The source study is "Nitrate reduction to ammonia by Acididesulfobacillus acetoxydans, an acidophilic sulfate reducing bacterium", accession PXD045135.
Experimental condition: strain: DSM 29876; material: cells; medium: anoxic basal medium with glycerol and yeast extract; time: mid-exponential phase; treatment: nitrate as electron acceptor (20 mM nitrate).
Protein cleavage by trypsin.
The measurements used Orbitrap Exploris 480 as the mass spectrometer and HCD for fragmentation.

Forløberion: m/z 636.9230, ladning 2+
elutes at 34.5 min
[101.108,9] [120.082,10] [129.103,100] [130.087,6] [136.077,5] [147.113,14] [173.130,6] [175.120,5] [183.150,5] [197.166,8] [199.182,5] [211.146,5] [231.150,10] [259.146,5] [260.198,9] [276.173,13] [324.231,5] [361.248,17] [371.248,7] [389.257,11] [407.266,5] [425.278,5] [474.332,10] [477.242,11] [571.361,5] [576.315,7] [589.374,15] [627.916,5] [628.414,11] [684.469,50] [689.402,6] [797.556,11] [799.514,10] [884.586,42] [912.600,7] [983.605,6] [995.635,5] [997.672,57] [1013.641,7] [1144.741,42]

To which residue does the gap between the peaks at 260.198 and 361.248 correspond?
The peaks are 101.050 apart, matching threonine (T) with residue mass 101.048.

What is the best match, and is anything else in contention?
KFLSLPIITLK
Probability correct: 0.99

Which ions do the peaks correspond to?
147.113: y1+; 260.198: y2+; 361.248: y3+; 474.332: y4+; 684.469: y6+; 797.556: y7+; 884.586: y8+; 997.672: y9+; 1144.741: y10+; 276.173: b2+; 389.257: b3+; 589.374: b5+; 799.514: b7+; 912.600: b8+; 1013.641: b9+; 129.103: y1-H2O+; 130.087: y1-NH3+; 259.146: b2-NH3+; 371.248: b3-H2O+; 571.361: b5-H2O+; 995.635: b9-H2O+; 101.108: a1+; 627.916: parent-H2O++; 628.414: parent-NH3++; 183.150: int(LP-CO); 211.146: int(LP); 324.231: int(LPI); 425.278: int(PIIT); 120.082: immonium F

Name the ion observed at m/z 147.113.
The peak at m/z 147.113 is the ion y1+, which here means the last residue (K), charge 1+.

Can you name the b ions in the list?
b2, b3, b5, b7, b8 and b9.

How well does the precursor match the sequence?
Calculated m/z: 636.9181; error: +7.7 ppm.

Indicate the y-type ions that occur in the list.
y1, y2, y3, y4, y6, y7, y8, y9 and y10.